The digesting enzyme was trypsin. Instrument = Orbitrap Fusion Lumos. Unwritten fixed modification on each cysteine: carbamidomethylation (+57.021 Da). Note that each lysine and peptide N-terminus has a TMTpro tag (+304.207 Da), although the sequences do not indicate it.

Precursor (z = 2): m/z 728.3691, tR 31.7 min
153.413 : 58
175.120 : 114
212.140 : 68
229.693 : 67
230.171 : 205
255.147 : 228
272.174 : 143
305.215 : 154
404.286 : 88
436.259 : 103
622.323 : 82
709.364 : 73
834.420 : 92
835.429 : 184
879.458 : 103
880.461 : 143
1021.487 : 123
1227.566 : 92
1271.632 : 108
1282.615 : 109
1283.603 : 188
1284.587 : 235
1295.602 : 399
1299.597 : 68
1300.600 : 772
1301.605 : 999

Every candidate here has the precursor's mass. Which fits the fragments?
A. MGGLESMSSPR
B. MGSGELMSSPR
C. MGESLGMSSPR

MGESLGMSSPR, choice C. Matched fragment ions of the b and y series: 4 for A, 4 for B and 6 for C.

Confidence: 99%
Fragment annotation: 175.120 -> y1 | 255.147 -> y2-NH3 | 272.174 -> y2 | 305.215 -> whole tag | 436.259 -> b1 | 622.323 -> b3 | 834.420 -> y8 | 879.458 -> b6